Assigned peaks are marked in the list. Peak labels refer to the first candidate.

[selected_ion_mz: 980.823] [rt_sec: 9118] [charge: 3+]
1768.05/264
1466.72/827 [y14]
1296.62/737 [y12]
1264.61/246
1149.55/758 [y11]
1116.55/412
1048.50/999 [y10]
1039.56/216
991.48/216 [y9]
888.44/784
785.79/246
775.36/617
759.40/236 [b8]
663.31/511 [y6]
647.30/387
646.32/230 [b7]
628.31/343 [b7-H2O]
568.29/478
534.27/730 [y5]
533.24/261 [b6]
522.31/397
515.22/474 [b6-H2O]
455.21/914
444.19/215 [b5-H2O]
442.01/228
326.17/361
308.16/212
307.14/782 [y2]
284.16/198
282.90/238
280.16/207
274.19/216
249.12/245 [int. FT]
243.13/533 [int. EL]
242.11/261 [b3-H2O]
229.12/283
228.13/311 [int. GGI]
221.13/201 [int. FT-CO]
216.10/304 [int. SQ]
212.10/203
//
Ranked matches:
#1 TASMAALLGTELESVGLFTGSQLEGGIC[Carbamidomethyl]K	probable
Mods: carbamidomethylation on C28 | Theoretical neutral mass: 2939.4620 Da | Backbone bonds with an ion: 11 of 28 | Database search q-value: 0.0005 | Source protein: Isoleucine--tRNA ligase, mitochondrial (IARS2, A0A671VXN5) | Position in protein: 335-363 | Taxon: Sparus aurata

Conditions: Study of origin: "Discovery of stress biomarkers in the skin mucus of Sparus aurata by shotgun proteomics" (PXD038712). The biological material was derived from Sparus aurata. Conditions of this sample: material: skin mucus; treatment: hypoxia. Proteins were subjected to digestion with trypsin. Mass spectrometer: Q Exactive.